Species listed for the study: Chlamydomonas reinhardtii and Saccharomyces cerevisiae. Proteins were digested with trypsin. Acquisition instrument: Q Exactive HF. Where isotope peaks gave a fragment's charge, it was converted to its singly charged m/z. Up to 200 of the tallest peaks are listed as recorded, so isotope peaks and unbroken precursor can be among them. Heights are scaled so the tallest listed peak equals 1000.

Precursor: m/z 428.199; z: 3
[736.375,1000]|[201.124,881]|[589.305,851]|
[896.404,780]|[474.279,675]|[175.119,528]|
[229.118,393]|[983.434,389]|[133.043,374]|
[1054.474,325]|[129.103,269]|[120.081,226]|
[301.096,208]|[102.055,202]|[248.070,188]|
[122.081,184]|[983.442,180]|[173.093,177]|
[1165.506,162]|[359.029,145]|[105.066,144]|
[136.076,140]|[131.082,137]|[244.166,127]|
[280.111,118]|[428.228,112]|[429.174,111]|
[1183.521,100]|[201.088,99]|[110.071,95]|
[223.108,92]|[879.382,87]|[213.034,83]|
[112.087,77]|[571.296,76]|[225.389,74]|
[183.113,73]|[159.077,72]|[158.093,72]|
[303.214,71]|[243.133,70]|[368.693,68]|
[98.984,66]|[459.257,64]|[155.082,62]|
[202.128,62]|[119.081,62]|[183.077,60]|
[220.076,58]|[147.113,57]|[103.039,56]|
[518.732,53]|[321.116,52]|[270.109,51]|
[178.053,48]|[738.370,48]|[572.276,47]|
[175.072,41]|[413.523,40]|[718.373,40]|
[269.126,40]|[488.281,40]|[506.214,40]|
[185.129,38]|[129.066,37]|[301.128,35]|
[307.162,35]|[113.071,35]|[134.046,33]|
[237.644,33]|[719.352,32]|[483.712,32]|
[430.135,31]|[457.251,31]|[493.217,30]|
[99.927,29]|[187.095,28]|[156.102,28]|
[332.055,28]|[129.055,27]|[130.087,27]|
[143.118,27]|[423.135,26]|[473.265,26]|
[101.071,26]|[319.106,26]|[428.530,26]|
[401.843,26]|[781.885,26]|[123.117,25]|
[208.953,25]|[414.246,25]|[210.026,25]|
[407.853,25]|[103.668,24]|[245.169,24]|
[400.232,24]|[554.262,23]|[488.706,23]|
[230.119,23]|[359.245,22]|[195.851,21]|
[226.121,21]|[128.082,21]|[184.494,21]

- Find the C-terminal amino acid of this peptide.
  R = arginine.

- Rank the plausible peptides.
  VEASC(cam)FDGNKR 0.99

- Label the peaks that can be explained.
  y1 +R 175.119, y2 +K 303.214, y4 +GN 474.279, y4²⁺ 237.644, y5 +D 589.305, y6 +F 736.375, y6²⁺ 368.693, y7 +C(cam) 896.404, y8 +S 983.434, y9 +A 1054.474, y10 +E 1183.521, b2 +VE 229.118, y1-NH3 158.093, y3-NH3 400.232, y4-NH3 457.251, y5-H2O 571.296, y5-NH3 572.276, y6-NH3 719.352, y7-NH3 879.382, y8-NH3²⁺ 483.712, y9-H2O²⁺ 518.732, y10-H2O 1165.506, a2 201.124, internal-AS-CO 131.082, internal-AS 159.077, internal-EA-CO 173.093, internal-EA-H2O 183.077, internal-EA 201.088, internal-SC(cam)-CO 220.076, internal-SC(cam) 248.070, internal-ASC(cam)-H2O 301.096, internal-ASC(cam) 319.106, internal-C(cam)FD 423.135, immonium E 102.055, immonium R-NH3 112.087, immonium F 120.081, immonium C(cam) 133.043, immonium C(cam) iso1 134.046, a2 iso1 202.128

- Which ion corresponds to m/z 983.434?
  Ion: y8. m/z: 983.434. Corresponds to the last 8 residues (SCFDGNKR), charge 1+.